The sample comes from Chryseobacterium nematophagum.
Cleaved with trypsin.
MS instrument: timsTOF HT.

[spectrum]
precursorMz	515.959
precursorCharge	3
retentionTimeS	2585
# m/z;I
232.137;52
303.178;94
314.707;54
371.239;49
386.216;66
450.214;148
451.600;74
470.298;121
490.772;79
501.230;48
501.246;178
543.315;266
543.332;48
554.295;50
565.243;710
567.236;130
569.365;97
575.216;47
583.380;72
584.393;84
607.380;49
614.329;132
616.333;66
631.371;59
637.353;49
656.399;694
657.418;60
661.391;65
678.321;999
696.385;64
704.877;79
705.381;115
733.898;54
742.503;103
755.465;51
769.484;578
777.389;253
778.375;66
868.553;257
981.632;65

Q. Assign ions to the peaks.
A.
y3 +AGR	303.178
y4 +M[Oxidation]	450.214
y5 +D	565.243
y6 +L	678.321
y7 +V	777.389
b5	543.315
b6 +I	656.399
b7 +I	769.484
b8 +V	868.553
b9 +L	981.632
y4-CH4SO	386.216
y6-CH4SO	614.329
int(IKN[Deamidated]I)	470.298

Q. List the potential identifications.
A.
1) SVIKN[Deamidated]IIVLDM[Oxidation]AGR [very likely, 95%]

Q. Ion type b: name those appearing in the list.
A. b5, b6, b7, b8 and b9.

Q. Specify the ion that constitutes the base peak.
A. Peak at m/z 678.321, assigned y6: the last 6 residues (LDMAGR), charge 1+.

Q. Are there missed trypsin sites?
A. 1, after K4.

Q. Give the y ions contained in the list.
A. y3, y4, y5, y6 and y7.